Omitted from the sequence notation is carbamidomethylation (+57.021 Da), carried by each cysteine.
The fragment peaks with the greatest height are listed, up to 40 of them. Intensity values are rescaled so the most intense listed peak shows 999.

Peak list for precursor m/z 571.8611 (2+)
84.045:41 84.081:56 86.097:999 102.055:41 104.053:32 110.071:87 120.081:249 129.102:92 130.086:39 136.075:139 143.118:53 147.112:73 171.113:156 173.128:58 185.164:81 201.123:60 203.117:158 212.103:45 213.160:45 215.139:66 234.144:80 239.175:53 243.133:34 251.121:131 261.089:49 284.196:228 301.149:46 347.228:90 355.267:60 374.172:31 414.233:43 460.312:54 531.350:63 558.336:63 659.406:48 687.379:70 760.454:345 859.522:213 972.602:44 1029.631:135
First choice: LGIDLGKVVTK
Conf.: secure
Mods: none | Molecular formula: C52H95N13O15 | Precursor mass error: +0.5 ppm | Explained intensity: 53% | Protein's organism: Nezara viridula
Peak annotations:
- 86.10: imm L/I
- 284.20: b3
- 859.52: y8
- 171.11: b2
- 1029.63: y10
- 129.10: y1-H2O
- 347.23: y3
- 147.11: y1
- 201.12: internal VT
- 173.13: internal VT-CO
- 84.08: imm K-NH3
- 143.12: a2
- 972.60: y9
- 414.23: internal DLGK
- 130.09: y1-NH3

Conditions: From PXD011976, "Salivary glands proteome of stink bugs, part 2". The sample analysed here came from Nezara viridula. The sample: material: salivary glands; sex and stage: mature female; extract: soluble protein extract, trypsin digest. Cleaved with trypsin. These spectra were measured on Q Exactive Plus.